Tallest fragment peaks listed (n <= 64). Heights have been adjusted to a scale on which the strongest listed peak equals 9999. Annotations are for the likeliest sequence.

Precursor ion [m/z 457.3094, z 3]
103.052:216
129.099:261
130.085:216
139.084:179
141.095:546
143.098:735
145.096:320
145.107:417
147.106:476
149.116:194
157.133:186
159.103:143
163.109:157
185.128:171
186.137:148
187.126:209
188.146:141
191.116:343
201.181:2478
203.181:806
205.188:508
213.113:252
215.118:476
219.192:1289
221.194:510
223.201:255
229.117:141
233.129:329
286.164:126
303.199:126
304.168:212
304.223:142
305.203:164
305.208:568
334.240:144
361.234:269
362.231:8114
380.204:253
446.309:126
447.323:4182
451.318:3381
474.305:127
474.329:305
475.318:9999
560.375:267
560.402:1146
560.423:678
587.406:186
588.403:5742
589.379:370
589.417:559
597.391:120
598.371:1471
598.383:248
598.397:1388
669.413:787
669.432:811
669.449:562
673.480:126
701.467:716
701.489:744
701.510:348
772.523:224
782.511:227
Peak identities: 157.133 = int. IA-CO | 185.128 = int. IA | 334.240 = a_1 | 362.231 = b_1 | 447.323 = a_2 | 451.318 = y_1 | 475.318 = b_2 | 560.402 = a_3 | 588.403 = b_3 | 598.383 = y_2 | 669.432 = y_3 | 701.489 = b_4 | 772.523 = b_5 | 782.511 = y_4
Putative peptide: [iTRAQ8plex]-GLIIAFK[iTRAQ8plex] (strong, 90%)
Modified residues: an iTRAQ 8-plex tag on the N-terminus and an iTRAQ 8-plex tag on K7
Formula: C52[13C]14H112N14[15N]2O14
Monoisotopic mass: 1368.8954 Da
Error: +8.0 ppm
Explained intensity: 62%
Bonds covered: 6 of 6
Precursor neutral mass: 1368.906 Da
Residues whose order the peaks leave open: none

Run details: Species sampled: Arachis hypogaea. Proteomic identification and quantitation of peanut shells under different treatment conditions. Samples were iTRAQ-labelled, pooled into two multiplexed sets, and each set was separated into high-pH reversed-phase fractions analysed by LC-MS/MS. Sample conditions: run type: fraction series; material: shell; extract: high-pH reversed-phase peptide fraction; itraq channels: mixed treatment conditions. Digestion enzyme: trypsin. These spectra were measured on TripleTOF 5600.